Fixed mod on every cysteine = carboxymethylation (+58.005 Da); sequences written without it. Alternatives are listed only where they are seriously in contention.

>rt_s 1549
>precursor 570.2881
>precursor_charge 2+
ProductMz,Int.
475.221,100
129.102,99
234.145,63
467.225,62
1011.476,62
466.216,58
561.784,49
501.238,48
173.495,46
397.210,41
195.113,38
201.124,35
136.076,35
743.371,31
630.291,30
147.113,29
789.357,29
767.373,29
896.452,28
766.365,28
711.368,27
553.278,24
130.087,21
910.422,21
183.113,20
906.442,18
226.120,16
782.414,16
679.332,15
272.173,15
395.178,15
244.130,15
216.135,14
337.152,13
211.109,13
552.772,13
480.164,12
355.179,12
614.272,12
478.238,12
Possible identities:
1. KDNASNIYSK	99%
Formula: C48H78N14O18
Mass error: -0.2 ppm
Intensity explained: 47%
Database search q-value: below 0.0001
Source protein: Golgin subfamily A member 5 (GOLGA5, Q8TBA6)
Residues: 29-38
Organism: Homo sapiens
Precursor neutral mass: 1138.562 Da
Stretches of unproven order: S5-N6
Explained peaks: {"147.113": "y1+", "234.145": "y2+", "397.210": "y3+", "711.368": "y6+", "782.414": "y7+", "896.452": "y8+", "1011.476": "y9+", "244.130": "b2+", "630.291": "b6+", "743.371": "b7+", "906.442": "b8+", "129.102": "y1-H2O+", "130.087": "y1-NH3+", "226.120": "b2-H2O+", "216.135": "a2+", "561.784": "prec-NH3++", "136.076": "imm(Y)"}

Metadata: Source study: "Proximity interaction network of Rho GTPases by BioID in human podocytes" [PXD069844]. This sample is of Homo sapiens origin. Sample details: material: immortalized podocytes, streptavidin pulldown; treatment: BioID bait Cdc42; genotype: wild type. Digestion was done with trypsin. Acquisition instrument: Orbitrap Fusion.